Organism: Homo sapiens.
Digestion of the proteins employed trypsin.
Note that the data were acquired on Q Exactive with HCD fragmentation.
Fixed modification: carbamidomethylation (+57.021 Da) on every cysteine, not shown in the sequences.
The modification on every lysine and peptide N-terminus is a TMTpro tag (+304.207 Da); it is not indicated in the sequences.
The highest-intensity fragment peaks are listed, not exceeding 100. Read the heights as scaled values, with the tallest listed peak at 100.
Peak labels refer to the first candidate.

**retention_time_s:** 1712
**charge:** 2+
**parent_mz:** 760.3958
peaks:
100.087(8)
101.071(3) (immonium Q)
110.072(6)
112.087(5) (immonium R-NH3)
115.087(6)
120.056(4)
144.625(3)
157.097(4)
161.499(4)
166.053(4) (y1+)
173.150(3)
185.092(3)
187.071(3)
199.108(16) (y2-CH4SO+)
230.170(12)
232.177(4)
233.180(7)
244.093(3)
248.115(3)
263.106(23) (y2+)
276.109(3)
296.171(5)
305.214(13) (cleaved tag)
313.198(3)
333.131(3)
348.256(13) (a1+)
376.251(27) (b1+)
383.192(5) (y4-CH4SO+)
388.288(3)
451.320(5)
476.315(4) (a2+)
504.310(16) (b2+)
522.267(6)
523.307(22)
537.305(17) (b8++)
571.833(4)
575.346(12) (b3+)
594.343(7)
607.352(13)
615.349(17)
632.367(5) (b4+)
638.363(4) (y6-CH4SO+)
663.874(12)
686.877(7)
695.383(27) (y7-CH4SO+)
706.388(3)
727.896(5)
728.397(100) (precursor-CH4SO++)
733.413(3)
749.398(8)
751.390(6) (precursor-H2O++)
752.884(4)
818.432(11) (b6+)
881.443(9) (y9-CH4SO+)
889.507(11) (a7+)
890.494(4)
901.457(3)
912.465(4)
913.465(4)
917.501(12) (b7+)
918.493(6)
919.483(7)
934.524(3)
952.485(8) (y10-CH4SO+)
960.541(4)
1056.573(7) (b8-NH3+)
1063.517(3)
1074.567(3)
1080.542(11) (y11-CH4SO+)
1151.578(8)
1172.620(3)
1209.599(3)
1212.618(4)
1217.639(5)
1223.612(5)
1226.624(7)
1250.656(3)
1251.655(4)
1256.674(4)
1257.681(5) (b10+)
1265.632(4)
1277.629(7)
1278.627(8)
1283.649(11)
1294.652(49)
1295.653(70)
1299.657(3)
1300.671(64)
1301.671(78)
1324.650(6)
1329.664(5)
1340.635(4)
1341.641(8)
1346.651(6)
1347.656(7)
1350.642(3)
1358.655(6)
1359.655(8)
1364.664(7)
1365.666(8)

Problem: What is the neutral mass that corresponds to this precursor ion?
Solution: Computed: 1518.777 Da. Method: (m/z − 1.00728) × 2.

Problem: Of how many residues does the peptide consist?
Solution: Length: 12 residues.

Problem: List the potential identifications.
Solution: AQAGEGVRPSPM(+15.99)
Certainty: confident

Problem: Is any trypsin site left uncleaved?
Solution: There are none.

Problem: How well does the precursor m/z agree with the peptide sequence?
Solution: The theoretical m/z is 760.3965, which gives an error of -1.0 ppm.

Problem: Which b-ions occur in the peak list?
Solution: b1, b2, b3, b4, b6, b7, b8 and b10.

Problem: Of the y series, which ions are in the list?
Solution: y1 and y2.